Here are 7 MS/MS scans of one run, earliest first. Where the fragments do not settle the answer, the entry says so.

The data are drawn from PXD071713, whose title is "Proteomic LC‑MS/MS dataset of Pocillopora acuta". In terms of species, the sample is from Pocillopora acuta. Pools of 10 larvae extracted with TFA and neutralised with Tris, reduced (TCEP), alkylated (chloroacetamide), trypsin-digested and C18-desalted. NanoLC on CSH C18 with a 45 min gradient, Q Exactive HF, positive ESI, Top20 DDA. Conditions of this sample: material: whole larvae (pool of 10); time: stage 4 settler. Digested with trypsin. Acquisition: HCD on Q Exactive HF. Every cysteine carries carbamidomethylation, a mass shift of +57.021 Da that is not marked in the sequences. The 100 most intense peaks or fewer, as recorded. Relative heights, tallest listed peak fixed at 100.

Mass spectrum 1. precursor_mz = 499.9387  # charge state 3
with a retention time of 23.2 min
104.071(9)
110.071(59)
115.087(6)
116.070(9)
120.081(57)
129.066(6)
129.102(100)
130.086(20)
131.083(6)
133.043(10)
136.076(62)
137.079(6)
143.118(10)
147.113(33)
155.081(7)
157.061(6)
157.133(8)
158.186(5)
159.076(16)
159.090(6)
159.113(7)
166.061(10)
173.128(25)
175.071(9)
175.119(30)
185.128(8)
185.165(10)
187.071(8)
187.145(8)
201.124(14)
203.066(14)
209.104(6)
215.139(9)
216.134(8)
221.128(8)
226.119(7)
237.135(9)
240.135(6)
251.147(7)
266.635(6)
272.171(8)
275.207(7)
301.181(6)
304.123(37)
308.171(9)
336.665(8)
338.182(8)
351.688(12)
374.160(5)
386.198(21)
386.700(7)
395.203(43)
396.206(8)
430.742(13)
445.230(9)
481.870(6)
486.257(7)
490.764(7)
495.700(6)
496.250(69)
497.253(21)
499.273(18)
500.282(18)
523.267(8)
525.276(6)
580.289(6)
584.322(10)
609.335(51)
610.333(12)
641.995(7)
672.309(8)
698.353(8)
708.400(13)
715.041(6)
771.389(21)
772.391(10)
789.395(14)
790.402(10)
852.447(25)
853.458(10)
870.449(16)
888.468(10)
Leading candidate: VHAHSLGSVITGYR as its M+1 isotope (almost certain)
Intensity explained: 48%
Cleavages seen: 11 of 13
Residues the ladder does not order: V1-H2, L6-G7
Interpreted peaks: immonium H 110.071 | internal TG-CO 131.083 | immonium Y 136.076 | immonium Y 13C 137.079 | internal TG 159.076 | internal SL-CO 173.128 | y1 175.119 | internal IT-CO 187.145 | internal SL 201.124 | internal HA 209.104 | internal IT 215.139 | b2 237.135 | b5++ 266.635 | b3 308.171 | y2 338.182 | b7++ 351.688 | b8-H2O++ 386.198 | b8-H2O++ 13C 386.700 | y3 395.203 | y3 13C 396.206 | b4 445.230 | y4 496.250 | y4 13C 497.253 | y5 609.335 | y6 708.400 | b8-H2O 771.389 | b8-H2O 13C 772.391 | b8 789.395 | b8 13C 790.402 | b9-H2O 870.449 | b9 888.468

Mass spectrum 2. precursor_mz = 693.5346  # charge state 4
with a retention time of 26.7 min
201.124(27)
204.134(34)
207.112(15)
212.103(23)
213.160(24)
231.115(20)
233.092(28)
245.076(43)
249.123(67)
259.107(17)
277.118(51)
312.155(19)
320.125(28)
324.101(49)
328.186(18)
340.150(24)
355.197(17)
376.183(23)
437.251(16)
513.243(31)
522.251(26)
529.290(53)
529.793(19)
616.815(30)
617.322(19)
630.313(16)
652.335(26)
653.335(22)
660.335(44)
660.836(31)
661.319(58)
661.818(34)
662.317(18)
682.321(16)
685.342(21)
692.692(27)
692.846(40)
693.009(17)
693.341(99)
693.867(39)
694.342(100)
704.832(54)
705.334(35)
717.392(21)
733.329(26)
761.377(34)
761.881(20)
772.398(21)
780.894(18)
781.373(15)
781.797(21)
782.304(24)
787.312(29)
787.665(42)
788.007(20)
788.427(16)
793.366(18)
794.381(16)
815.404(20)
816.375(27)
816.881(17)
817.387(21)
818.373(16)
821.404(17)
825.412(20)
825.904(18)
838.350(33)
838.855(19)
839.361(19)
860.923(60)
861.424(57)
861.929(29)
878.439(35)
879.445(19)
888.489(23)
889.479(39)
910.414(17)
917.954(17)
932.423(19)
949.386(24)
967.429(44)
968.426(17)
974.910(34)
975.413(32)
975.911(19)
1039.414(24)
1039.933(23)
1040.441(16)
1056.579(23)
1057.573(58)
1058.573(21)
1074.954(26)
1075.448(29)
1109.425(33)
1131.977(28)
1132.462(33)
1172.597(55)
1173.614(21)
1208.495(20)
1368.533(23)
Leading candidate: YCSPNAECILGHCVCSEGYHGDGK as its M+1 isotope (highly likely)
Intensity explained: 20%
Cleavages seen: 14 of 23
Residues the ladder does not order: Y1-C2, S3-P4, C8-I9, G11-H12, C13-V14, S16-E17, G18-Y19, G21-D22, G23-K24
Interpreted peaks: y2 204.134 | b2 324.101 | y4 376.183 | y5 513.243 | y7 733.329 | y14++ 781.797 | y14++ 13C 782.304 | y15++ 838.350 | y15++ 13C 838.855 | y15++ 13C2 839.361 | y9 949.386 | y17++ 974.910 | y17++ 13C 975.413 | y17++ 13C2 975.911 | y18++ 1039.414 | y19++ 1074.954 | y19++ 13C 1075.448 | y10 1109.425 | y20++ 1131.977 | b10 1208.495 | y12 1368.533

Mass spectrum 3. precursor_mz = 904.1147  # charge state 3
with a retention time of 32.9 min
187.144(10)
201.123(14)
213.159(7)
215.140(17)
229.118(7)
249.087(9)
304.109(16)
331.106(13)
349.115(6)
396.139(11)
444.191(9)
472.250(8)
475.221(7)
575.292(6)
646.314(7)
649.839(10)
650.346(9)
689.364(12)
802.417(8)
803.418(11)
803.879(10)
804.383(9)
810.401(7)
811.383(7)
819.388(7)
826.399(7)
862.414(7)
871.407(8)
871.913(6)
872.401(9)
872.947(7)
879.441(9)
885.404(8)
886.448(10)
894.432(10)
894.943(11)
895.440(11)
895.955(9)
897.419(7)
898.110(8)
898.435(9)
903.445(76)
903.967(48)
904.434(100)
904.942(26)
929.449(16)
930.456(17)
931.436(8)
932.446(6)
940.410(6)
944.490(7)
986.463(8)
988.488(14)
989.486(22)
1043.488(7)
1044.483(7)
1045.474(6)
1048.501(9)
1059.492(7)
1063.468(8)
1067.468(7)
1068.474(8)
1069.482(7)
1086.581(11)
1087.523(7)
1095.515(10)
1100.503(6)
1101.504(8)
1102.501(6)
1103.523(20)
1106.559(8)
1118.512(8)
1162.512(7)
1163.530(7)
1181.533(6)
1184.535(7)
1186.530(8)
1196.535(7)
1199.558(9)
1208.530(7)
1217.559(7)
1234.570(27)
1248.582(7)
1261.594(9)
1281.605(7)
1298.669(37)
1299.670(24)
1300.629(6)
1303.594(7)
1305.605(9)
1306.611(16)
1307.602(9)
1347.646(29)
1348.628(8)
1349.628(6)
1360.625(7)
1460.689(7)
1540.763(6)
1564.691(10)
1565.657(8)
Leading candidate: unidentified

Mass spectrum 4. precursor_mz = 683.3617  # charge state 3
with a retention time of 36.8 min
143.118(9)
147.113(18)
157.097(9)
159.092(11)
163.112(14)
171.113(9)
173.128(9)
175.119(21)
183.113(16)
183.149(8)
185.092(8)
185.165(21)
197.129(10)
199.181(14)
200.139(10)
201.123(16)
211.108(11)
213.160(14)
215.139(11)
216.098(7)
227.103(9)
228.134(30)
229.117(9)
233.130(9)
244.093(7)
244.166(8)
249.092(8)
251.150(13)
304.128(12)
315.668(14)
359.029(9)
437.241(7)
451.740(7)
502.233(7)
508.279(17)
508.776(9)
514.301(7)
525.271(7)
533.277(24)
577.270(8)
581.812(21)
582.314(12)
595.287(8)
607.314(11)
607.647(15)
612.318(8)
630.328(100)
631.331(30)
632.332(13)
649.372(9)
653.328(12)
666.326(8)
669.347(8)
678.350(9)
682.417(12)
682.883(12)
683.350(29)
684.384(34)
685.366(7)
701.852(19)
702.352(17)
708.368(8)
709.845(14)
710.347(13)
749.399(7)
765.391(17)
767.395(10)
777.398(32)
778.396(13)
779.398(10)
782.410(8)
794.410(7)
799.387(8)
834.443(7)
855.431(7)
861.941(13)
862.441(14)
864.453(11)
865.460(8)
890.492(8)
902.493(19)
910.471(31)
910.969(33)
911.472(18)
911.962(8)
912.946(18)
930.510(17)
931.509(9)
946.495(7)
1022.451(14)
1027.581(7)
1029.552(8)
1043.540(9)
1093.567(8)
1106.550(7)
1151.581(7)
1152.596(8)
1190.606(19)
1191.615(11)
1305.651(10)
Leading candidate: INPPEISKDYLFPPGMTK as its M+1 isotope (highly likely)
Intensity explained: 34%
Cleavages seen: 6 of 17
Residues the ladder does not order: I1-N2, P4-L11, P14-T17
Interpreted peaks: y1 147.113 | a2 200.139 | b2-NH3 211.108 | b2 228.134 | y6++ 315.668 | internal PPEI 437.241 | y5 533.277 | y16+++ 607.314 | y16+++ 13C 607.647 | y6-H2O 612.318 | y6 630.328 | y6 13C 631.331 | y6 13C2 632.332 | y7 777.398 | y7 13C 778.396 | y7 13C2 779.398 | y15++ 861.941 | y15++ 13C 862.441 | y16++ 910.471 | y16++ 13C 910.969 | y16++ 13C2 911.472

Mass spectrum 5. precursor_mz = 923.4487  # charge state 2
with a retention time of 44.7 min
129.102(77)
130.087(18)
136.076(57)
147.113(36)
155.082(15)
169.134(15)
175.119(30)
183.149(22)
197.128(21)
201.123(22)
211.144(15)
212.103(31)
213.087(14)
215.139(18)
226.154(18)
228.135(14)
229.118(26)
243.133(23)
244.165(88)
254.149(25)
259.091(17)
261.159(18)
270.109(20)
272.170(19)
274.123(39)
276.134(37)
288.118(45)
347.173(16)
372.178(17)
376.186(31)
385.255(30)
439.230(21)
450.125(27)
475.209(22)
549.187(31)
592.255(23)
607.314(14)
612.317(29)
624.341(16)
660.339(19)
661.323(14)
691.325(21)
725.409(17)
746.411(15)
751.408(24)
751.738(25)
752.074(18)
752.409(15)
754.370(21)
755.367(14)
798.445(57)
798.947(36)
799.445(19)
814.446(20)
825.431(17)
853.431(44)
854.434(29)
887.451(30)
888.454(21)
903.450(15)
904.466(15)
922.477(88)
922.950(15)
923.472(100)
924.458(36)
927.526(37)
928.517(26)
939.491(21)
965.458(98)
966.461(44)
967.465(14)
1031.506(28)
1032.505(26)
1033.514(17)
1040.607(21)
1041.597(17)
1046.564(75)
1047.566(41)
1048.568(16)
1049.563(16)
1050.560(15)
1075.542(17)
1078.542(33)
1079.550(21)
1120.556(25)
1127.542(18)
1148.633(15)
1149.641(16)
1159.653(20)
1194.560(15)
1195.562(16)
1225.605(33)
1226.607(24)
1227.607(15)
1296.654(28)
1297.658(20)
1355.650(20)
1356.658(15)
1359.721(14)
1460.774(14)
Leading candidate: LCFQAFLPDETGAFTK as its M+1 isotope (highly likely)
Intensity explained: 20%
Cleavages seen: 7 of 15
Residues the ladder does not order: L1-C2, F3-Q4, P8-E10, T11-T15
Interpreted peaks: y1-H2O 129.102 | y1-NH3 130.087 | y1 147.113 | b2 274.123 | y6-NH3 607.314 | y6 624.341 | prec++ 922.950 | y9 965.458 | y9 13C 966.461 | y9 13C2 967.465 | y10 1078.542 | y10 13C 1079.550 | y11 1225.605 | y11 13C 1226.607 | y11 13C2 1227.607 | y12 1296.654 | y12 13C 1297.658

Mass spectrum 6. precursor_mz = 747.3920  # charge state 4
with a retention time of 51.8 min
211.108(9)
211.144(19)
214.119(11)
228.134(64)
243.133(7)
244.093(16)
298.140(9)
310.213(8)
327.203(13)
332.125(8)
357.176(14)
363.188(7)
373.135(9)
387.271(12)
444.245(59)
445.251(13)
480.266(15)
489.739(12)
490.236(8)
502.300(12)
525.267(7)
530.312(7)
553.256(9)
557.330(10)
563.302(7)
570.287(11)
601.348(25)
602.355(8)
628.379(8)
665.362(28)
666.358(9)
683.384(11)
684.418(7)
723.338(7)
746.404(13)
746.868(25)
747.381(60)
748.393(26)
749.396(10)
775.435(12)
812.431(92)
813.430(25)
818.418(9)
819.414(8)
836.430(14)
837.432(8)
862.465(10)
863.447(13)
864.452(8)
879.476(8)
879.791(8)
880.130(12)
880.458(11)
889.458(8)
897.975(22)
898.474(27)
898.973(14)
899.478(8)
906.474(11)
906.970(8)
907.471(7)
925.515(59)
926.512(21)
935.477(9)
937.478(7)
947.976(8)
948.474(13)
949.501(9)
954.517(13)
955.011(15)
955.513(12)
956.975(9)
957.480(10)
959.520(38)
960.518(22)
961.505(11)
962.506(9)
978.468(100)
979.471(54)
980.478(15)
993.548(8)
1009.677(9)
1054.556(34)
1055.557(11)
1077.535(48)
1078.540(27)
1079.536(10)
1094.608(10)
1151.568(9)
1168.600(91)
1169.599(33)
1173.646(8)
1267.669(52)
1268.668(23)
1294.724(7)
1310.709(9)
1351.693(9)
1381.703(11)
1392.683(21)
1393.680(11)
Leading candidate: RPYLAFDDVLGDALQHTLPSFALPAEK as its M+2 isotope (almost certain)
Intensity explained: 40%
Cleavages seen: 14 of 26
Residues the ladder does not order: R1-L4, F6-D7, G11-Q15, F21-A22, P24-K27
Interpreted peaks: internal GDA 244.093 | internal PAE 298.140 | internal LGDA 357.176 | y4 444.245 | y4 13C 445.251 | y9++ 480.266 | b8++ 489.739 | b8++ 13C 490.236 | b4 530.312 | y5 557.330 | b5 601.348 | b5 13C 602.355 | y7 775.435 | y8 862.465 | b7 863.447 | b7 13C 864.452 | y17-NH3++ 889.458 | y17++ 897.975 | y17++ 13C 898.474 | y17++ 13C2 898.973 | y17++ 13C3 899.478 | b17-H2O++ 947.976 | b17-NH3++ 948.474 | y18++ 954.517 | y18++ 13C 955.011 | y18++ 13C2 955.513 | b17++ 956.975 | b17++ 13C 957.480 | y9 959.520 | y9 13C 960.518 | b8 978.468 | b8 13C 979.471 | b8 13C2 980.478 | b9 1077.535 | b9 13C 1078.540 | b9 13C2 1079.536 | y11 1173.646 | y12 1310.709

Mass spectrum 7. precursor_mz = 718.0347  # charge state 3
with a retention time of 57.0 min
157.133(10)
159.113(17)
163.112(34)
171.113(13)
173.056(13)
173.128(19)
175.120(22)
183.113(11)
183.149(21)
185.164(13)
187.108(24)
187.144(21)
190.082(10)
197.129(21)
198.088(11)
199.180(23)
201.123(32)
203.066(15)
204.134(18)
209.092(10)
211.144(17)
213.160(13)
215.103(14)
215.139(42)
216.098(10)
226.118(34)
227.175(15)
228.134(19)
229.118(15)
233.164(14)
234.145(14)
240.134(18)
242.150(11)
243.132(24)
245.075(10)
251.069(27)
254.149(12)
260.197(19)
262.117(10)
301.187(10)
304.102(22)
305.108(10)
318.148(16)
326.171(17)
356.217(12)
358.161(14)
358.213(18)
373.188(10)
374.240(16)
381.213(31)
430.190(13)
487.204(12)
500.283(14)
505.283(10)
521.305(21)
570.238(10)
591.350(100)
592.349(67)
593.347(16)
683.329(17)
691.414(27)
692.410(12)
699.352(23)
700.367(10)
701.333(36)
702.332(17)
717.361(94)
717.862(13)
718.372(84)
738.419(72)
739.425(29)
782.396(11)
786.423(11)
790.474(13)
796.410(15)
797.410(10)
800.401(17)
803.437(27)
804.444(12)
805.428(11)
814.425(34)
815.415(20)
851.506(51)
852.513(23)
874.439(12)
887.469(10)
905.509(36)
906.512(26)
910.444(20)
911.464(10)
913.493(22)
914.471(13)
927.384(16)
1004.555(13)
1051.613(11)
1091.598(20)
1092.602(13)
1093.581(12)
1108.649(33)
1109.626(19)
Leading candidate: ITEMEDLVQ(+0.98)SVDVVAFNKL as its M+1 isotope (more likely than not); or ITEMEDLVQSVDVVAFNKL as its M+2 isotope (less likely)
Interpreted peaks (top candidate): a2 187.144 | b2-H2O 197.129 | b2 215.139 | y2 260.197 | b3-H2O 326.171 | y3 374.240 | y4 521.305 | y6 691.414 | y7 790.474 | y8 905.509 | y8 13C 906.512